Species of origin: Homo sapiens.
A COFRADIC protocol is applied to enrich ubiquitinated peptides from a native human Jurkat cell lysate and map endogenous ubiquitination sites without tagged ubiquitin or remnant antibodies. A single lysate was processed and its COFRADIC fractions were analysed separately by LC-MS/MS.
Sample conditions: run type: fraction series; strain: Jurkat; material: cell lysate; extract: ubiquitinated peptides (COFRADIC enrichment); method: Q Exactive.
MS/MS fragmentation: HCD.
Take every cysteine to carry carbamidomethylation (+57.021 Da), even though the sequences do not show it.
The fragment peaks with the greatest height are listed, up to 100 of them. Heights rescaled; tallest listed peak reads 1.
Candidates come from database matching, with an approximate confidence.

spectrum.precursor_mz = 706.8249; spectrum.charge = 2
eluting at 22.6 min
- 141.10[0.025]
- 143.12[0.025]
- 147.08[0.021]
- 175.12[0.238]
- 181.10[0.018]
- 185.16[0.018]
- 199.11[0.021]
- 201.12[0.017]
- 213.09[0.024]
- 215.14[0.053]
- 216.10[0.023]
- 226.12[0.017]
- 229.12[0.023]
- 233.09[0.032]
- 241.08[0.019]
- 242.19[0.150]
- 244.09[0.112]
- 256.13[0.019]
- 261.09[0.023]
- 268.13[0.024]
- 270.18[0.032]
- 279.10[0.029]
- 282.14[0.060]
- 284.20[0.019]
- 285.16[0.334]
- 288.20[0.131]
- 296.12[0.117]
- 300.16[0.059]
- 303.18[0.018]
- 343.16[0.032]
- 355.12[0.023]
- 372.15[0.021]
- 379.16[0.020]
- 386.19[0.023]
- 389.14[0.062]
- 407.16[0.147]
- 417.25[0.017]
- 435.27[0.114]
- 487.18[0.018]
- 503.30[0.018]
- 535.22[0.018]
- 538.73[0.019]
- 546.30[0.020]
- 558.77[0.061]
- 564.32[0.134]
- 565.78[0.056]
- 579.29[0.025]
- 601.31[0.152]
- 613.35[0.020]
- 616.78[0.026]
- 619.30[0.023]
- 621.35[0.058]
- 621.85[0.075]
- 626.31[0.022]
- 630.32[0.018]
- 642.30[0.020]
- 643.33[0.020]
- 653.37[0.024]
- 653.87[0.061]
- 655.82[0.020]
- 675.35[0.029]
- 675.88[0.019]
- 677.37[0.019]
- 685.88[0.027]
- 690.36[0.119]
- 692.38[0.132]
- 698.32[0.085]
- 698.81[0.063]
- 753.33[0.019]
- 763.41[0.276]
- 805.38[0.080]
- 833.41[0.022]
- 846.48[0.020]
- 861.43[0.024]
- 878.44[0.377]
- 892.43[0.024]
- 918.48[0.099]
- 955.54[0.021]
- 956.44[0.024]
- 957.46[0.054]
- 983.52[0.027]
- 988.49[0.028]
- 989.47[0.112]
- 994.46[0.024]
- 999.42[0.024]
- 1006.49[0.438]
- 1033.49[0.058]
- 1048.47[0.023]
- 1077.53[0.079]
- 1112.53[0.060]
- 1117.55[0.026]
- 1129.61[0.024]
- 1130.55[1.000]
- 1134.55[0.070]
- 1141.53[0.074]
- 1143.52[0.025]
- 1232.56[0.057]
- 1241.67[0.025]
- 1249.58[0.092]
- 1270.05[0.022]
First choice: YN(deam)QQDAQEFLR
P(correct): 0.99
Could also be: -
Modified residues: deamidation on N2; Monoisotopic mass: 1411.6368 Da; Explained intensity: 40%; Measured neutral mass: 1411.635 Da
Fragment matches:
- 175.12: y1
- 288.20: y2
- 435.27: y3
- 564.32: y4
- 692.38: y5
- 763.41: y6
- 878.44: y7
- 1006.49: y8
- 1134.55: y9
- 1249.58: y10
- 279.10: b2
- 407.16: b3
- 535.22: b4
- 546.30: y4-H2O
- 675.35: y5-NH3
- 988.49: y8-H2O
- 989.47: y8-NH3
- 558.77: y9-H2O++
- 1232.56: y10-NH3
- 616.78: y10-NH3++
- 261.09: b2-H2O
- 389.14: b3-H2O
- 379.16: a3
- 698.32: precursor-NH3++
- 372.15: N(deam)QQ internal
- 487.18: N(deam)QQD internal